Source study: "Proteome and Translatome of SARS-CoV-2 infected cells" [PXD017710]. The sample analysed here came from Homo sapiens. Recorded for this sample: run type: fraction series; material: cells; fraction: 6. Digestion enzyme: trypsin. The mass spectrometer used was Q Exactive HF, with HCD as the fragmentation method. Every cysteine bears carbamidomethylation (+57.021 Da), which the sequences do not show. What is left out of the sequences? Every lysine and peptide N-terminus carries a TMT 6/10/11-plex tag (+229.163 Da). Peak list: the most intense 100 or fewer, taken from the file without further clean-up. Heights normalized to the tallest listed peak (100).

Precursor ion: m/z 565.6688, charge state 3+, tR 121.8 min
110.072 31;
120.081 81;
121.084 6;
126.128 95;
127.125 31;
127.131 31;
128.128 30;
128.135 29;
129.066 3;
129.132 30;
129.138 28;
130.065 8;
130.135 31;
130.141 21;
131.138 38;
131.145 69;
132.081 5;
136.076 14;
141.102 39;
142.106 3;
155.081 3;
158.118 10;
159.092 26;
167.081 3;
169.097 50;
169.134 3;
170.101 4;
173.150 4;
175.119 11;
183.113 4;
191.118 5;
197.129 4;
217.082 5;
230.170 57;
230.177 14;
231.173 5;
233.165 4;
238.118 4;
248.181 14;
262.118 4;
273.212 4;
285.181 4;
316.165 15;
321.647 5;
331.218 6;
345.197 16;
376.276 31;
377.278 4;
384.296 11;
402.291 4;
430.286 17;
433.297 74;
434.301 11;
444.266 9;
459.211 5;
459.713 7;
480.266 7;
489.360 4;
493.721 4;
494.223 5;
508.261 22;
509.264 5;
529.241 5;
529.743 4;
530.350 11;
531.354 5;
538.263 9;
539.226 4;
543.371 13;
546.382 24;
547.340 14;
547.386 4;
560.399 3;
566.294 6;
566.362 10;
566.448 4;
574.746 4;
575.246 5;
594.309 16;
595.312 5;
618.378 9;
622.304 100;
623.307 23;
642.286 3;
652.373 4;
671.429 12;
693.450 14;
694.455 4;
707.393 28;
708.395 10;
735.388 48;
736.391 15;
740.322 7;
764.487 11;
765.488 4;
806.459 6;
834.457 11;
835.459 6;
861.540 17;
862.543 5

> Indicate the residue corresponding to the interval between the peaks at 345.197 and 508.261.
The gap equals 163.064 and corresponds to tyrosine (Y), which has a residue mass of 163.063.

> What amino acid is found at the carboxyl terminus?
It is lysine (K).

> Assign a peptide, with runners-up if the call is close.
DYNLVPAFLGK (confidence 99%)

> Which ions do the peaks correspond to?
y1 376.276, y2 433.297, y3 546.382, y4 693.450, y5 764.487, y6 861.540, b1 345.197, b2 508.261, b3 622.304, b4 735.388, b5 834.457, a2 480.266, a3 594.309, a4 707.393, a5 806.459, int PA-CO 141.102, int PA 169.097, int VP-CO 169.134, int VP 197.129, int PAF 316.165, F immonium 120.081, Y immonium 136.076, cleaved tag 230.170, tag reporter 126.128, tag reporter 127.125, tag reporter 127.131, tag reporter 128.128, tag reporter 128.135, tag reporter 129.132, tag reporter 129.138, tag reporter 130.135, tag reporter 130.141, tag reporter 131.138, tag reporter 131.145, F immonium 13C 121.084, int PA-CO 13C 142.106, int PA 13C 170.101, cleaved tag 13C 231.173, y1 13C 377.278, y2 13C 434.301, b2 13C 509.264, y3 13C 547.386, a3 13C 595.312, b3 13C 623.307, y4 13C 694.455, a4 13C 708.395, b4 13C 736.391, y5 13C 765.488, b5 13C 835.459, y6 13C 862.543

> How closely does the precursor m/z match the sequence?
Calculated m/z 565.6676 implies an error of +2.2 ppm.

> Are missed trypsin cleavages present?
None present.

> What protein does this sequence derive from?
Transcriptional adapter 2-beta (TADA2B, Q86TJ2), residues 225 to 235.